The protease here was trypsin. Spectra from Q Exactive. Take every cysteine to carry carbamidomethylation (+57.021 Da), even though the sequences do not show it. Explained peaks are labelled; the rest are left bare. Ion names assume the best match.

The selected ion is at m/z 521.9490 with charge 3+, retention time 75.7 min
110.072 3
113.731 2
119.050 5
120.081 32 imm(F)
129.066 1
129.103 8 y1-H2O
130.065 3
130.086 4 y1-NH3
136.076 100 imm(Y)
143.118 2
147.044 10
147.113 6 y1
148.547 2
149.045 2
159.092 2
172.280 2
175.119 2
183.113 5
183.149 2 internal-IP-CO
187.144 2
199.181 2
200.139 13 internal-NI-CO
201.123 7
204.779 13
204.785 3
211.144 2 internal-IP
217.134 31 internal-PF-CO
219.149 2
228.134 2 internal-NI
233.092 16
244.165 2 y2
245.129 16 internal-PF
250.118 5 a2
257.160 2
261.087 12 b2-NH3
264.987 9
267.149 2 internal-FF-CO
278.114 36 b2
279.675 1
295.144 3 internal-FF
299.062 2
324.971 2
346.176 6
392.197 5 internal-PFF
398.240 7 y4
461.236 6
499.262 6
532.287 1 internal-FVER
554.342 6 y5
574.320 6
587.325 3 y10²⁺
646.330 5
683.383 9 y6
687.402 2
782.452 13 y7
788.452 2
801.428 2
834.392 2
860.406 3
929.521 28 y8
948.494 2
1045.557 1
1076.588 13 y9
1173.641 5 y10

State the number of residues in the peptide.
13 residues long.

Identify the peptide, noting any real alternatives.
YNIPFFVERPGPK (0.99)